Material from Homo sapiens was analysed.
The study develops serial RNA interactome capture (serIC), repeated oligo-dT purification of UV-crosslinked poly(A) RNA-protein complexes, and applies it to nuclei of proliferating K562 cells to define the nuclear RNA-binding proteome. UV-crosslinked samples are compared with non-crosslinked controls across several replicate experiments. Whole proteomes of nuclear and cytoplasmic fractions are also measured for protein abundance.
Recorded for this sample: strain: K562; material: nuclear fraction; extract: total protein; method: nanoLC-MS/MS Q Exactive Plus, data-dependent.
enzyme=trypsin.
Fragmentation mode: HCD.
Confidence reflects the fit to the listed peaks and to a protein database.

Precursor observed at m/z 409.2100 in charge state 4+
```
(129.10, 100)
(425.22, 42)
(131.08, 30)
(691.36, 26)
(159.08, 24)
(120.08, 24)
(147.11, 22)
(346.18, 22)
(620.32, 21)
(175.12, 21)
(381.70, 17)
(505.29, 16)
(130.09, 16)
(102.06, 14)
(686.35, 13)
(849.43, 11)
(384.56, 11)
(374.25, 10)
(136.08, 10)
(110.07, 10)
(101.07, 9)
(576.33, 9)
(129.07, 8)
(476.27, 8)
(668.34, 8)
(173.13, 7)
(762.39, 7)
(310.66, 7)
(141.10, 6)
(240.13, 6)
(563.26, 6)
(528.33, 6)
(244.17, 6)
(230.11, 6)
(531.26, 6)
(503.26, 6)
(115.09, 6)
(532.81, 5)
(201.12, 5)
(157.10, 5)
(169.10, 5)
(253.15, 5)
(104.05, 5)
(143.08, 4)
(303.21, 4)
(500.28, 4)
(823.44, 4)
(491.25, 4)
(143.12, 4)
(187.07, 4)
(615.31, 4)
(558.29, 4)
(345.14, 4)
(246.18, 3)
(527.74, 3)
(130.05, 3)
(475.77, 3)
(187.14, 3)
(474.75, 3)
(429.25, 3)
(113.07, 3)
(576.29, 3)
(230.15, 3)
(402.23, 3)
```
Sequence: AGTKAAEGVSAADMAKR
Reliability: probable
Runners-up: none in contention
PTMs: none; Molecular formula: C66H116N22O24S; Calculated mass: 1632.8254 Da; Precursor mass error: -8.8 ppm; Explained intensity: 69%; Backbone bonds with an ion: 14 of 16; Source protein: RNA-binding protein 28 (RBM28, Q9NW13); Location: 450-466; Species: Homo sapiens; Observed mass: 1632.811 Da
Explained peaks:
```
(129.10, 100) = int GV-28
(425.22, 42) = y8^2+
(131.08, 30) = int GT-28
(691.36, 26) = y6
(159.08, 24) = int GT
(120.08, 24) = ?
(147.11, 22) = ?
(346.18, 22) = y6^2+
(620.32, 21) = y5
(175.12, 21) = y1
(381.70, 17) = y7^2+
(505.29, 16) = y4
(130.09, 16) = ?
(102.06, 14) = E immonium
(686.35, 13) = b8
(849.43, 11) = y8
(384.56, 11) = ?
(374.25, 10) = y3
(136.08, 10) = ?
(110.07, 10) = ?
(101.07, 9) = a2
(576.33, 9) = ?
(129.07, 8) = b2
(476.27, 8) = ?
(668.34, 8) = b8-18
(173.13, 7) = ?
(762.39, 7) = y7
(310.66, 7) = y5^2+
(141.10, 6) = ?
(240.13, 6) = ?
(563.26, 6) = ?
(528.33, 6) = ?
(244.17, 6) = ?
(230.11, 6) = b3
(531.26, 6) = ?
(503.26, 6) = y10^2+
(115.09, 6) = int AA-28
(532.81, 5) = ?
(201.12, 5) = ?
(157.10, 5) = int GV
(169.10, 5) = ?
(253.15, 5) = y4^2+
(104.05, 5) = M immonium
(143.08, 4) = int AA
(303.21, 4) = y2
(500.28, 4) = b6
(823.44, 4) = ?
(491.25, 4) = ?
(143.12, 4) = ?
(187.07, 4) = int EG
(615.31, 4) = ?
(558.29, 4) = ?
(345.14, 4) = int SAAD
(246.18, 3) = ?
(527.74, 3) = ?
(130.05, 3) = ?
(475.77, 3) = ?
(187.14, 3) = ?
(474.75, 3) = y9^2+
(429.25, 3) = b5
(113.07, 3) = ?
(576.29, 3) = ?
(230.15, 3) = int TK
(402.23, 3) = ?
```